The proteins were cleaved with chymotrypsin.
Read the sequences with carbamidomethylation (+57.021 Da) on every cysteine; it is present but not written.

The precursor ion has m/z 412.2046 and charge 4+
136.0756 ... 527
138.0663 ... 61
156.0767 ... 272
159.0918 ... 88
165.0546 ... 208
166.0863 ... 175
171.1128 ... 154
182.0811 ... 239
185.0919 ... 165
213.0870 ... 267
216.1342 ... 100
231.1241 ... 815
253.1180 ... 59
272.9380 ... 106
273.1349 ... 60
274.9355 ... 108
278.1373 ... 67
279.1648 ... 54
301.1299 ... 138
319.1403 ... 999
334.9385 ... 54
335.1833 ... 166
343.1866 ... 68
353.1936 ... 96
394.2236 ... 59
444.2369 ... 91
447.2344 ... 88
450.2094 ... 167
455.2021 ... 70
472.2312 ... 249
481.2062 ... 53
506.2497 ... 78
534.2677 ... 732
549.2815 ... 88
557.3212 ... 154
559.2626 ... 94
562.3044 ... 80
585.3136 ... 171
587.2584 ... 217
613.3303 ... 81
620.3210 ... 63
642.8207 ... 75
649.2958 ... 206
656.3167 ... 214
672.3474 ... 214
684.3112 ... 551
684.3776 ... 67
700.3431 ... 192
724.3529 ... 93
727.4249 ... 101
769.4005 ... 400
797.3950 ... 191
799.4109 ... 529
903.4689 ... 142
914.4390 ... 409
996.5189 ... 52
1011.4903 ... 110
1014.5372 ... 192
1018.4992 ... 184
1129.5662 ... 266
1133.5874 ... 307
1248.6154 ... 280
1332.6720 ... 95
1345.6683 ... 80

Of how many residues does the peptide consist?
The peptide has 13 residues.

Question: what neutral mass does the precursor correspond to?
1644.789 Da = 4 × (m/z − 1.00728).

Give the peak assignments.
136.0756 -> Imm-Y, 159.0918 -> Imm-W, 171.1128 -> a(2), 182.0811 -> y(1), 301.1299 -> y(2)-H2O, 319.1403 -> y(2), 335.1833 -> internal-SKH-H2O, 353.1936 -> internal-SKH, 447.2344 -> y(3), 472.2312 -> internal-WRE, 534.2677 -> y(4), 585.3136 -> internal-WREI, 587.2584 -> internal-DWRE, 649.2958 -> y(5), 656.3167 -> b(5), 684.3112 -> internal-PDWRE, 724.3529 -> y(11)(2+), 797.3950 -> internal-PDWREI, 1129.5662 -> y(9)-NH3, 1332.6720 -> y(10)

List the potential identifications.
TPDWREIVDSKHY
Certainty: very strong